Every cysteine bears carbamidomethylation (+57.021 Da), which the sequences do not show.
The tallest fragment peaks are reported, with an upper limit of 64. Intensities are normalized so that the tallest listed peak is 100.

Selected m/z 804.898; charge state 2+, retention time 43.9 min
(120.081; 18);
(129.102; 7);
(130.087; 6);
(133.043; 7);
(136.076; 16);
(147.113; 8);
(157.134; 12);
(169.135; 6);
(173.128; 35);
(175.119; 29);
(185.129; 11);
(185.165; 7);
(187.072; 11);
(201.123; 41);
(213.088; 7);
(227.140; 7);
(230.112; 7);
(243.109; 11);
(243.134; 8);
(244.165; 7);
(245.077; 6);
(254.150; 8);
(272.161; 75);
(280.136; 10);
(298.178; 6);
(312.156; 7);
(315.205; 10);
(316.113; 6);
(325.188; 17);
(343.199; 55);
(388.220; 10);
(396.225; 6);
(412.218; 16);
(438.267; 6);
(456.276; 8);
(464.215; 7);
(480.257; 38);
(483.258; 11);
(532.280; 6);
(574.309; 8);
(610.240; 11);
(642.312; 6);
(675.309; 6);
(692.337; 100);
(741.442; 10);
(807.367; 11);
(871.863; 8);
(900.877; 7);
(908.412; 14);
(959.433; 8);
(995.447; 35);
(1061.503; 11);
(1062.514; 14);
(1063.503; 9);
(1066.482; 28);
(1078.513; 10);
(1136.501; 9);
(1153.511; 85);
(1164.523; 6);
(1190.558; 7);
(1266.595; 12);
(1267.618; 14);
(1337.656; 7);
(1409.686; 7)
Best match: SIAAISASTDPDSFAR
Estimated probability: 99%
Modified residues: none
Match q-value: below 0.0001
Measured neutral mass: 1607.781 Da
Fragment ions:
120.08 imm. F
157.13 IA-CO internal
173.13 a2
175.12 y1
185.13 IA internal
201.12 b2
213.09 DP internal
244.17 a3
254.15 b3-H2O
272.16 b3
315.21 a4
325.19 b4-H2O
343.20 b4
438.27 b5-H2O
480.26 y4
675.31 y6-NH3
692.34 y6
807.37 y7
908.41 y8
995.45 y9
1066.48 y10
1153.51 y11
1266.60 y12

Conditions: Digestion: trypsin. Fragmentation by HCD.